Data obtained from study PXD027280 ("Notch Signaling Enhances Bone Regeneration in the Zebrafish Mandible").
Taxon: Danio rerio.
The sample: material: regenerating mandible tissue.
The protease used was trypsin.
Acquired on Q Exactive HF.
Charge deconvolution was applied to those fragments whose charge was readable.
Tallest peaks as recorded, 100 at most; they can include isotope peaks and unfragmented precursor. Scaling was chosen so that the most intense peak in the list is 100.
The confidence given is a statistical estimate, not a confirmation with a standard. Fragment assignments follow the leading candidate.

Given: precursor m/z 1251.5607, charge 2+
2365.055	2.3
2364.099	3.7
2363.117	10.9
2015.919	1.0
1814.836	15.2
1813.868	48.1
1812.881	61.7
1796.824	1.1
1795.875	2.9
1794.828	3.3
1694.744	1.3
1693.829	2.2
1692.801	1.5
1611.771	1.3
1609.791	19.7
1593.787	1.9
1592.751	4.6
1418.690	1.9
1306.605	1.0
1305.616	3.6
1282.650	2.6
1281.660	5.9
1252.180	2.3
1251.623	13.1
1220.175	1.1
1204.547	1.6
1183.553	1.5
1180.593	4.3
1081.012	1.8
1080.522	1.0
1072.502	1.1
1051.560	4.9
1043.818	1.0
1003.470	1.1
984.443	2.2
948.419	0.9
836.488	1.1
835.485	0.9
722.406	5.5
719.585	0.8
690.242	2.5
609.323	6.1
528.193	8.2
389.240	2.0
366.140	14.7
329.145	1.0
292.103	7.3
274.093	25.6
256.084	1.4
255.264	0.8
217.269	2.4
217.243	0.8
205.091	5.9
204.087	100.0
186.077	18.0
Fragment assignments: HexNAc-H2O oxonium = 186.077; HexNAc oxonium = 204.087; HexNAc oxonium isotope = 205.091; b3 = 329.145; HexHexNAc oxonium = 366.140; y3 = 389.240; Hex2HexNAc oxonium = 528.193; y5 = 609.323; y6 = 722.406; b9-NH3 = 984.443; y9 = 1051.560; y10 = 1180.593; b11-NH3 = 1204.547; y11 = 1281.660; Y0 = 1609.791; Y1 = 1812.881; Y2 = 2015.919
Suggested sequence: DNVTESELLGYLEK with an N-glycan of about 892 Da, composition not settled (good)